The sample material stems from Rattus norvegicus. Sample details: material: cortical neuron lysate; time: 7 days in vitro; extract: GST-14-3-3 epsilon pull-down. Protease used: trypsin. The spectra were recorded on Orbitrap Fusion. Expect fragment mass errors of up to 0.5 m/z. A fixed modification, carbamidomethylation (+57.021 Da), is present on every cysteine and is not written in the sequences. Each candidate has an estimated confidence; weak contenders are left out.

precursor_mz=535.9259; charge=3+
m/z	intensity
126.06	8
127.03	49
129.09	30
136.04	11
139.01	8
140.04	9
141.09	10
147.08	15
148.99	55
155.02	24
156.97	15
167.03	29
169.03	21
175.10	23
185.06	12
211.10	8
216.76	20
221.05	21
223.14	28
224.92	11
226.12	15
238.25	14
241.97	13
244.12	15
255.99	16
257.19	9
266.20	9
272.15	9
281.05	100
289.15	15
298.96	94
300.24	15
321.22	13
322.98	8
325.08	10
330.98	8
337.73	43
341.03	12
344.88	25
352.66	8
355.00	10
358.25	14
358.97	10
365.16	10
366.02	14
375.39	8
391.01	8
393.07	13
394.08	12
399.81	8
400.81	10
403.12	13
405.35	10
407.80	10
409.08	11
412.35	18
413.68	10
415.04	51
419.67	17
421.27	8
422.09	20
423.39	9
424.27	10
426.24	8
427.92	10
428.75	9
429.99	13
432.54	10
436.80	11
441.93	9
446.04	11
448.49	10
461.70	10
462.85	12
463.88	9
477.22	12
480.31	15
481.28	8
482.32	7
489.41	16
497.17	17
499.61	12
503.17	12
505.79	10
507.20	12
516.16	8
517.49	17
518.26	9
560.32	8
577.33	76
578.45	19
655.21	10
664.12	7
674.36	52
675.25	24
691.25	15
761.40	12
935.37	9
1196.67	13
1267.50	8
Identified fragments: 175.10: y1, 272.15: y2, 409.08: y3, 480.31: y4, 577.33: y5, 674.36: y6, 337.73: y6 2+, 761.40: y7, 935.37: y9, 1267.50: y13, 155.02: b2, 497.17: b6, 560.32: y5-NH3, 127.03: a2, 423.39: b10 2+ or y13 3+, 578.45: y5 isotope, 675.25: y6 isotope
Best candidate: GPSPASSSSSSPPAHPR [0.99]
Calculated monoisotopic mass: 1604.7543 Da | Protein: Rho GTPase-activating protein 33 (Arhgap33, D4A9G6) | Protein's organism: Rattus norvegicus | Stretches of unproven order: G1-P2, S3-P4, A5-S6